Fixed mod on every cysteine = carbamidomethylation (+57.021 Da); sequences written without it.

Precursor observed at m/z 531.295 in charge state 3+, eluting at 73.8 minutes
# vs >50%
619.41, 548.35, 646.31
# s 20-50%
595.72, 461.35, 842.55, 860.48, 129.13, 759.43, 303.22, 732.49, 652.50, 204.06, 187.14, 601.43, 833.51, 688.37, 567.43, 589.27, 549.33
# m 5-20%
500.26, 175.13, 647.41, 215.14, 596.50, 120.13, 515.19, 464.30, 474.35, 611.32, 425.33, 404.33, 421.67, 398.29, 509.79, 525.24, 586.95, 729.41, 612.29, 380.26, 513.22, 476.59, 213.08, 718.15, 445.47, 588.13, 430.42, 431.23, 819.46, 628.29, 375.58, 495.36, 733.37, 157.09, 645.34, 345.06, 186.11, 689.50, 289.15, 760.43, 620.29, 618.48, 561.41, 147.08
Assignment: KSLDAMLTLASGTVGK
ID confidence: very high
Modified residues: none; Formula: C68H122N18O23S; Theoretical neutral mass: 1590.8651 Da; Matched intensity: 49%; Order taken from the database: K1-M6
Peak labels:
129.13 → y1-H2O
147.08 → y1
186.11 → y2-H2O
187.14 → y2-NH3
204.06 → y2
303.22 → y3
380.26 → b7++
404.33 → y4
461.35 → y5
548.35 → y6
549.33 → y6 13C
619.41 → y7
620.29 → y7 13C
628.29 → b6-H2O
645.34 → b13++
646.31 → b6
647.41 → b6 13C
732.49 → y8 or y15++
759.43 → b7
760.43 → b7 13C
833.51 → y9
860.48 → b8

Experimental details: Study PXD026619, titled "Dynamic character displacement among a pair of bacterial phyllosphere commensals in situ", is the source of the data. Species in the dataset: Rhizobium sp. Leaf68 and Sphingomonas sp. Leaf257. Proteins were subjected to digestion with trypsin. Spectra were recorded on Orbitrap Fusion using HCD fragmentation. The fragment scans are low resolution (about ±0.5 m/z).